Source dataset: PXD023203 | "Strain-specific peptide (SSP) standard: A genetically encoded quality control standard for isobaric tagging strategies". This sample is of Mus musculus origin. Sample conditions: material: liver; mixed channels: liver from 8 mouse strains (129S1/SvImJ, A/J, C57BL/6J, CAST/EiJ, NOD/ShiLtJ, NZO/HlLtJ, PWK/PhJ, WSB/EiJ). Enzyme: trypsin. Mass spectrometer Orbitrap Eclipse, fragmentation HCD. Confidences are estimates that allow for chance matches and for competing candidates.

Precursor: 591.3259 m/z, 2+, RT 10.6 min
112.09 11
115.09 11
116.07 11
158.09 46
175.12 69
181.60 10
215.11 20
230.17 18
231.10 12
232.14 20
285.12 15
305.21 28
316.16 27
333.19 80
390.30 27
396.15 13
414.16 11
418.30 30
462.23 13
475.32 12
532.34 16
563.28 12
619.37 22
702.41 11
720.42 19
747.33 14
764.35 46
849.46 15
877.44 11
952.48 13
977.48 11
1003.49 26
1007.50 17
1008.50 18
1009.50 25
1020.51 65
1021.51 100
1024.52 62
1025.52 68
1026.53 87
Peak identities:
175.12 → y1
232.14 → y2
333.19 → y3
462.23 → y4
563.28 → y5
764.35 → y8
418.30 → b1
475.32 → b2
532.34 → b3
619.37 → b4
720.42 → b5
849.46 → b6
158.09 → y1-NH3
215.11 → y2-NH3
316.16 → y3-NH3
747.33 → y8-NH3
702.41 → b5-H2O
390.30 → a1
231.10 → int TE
112.09 → imm. R-NH3
305.21 → cleaved tag
Sequences that fit:
* (+304.21)-IGGSTETGR	99%
Modified residues: a TMTpro tag on the N-terminus
Share of listed intensity explained: 48%
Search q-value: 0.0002
Species: Mus musculus
Observed mass: 1180.637 Da
Order not fixed by the main ion series: none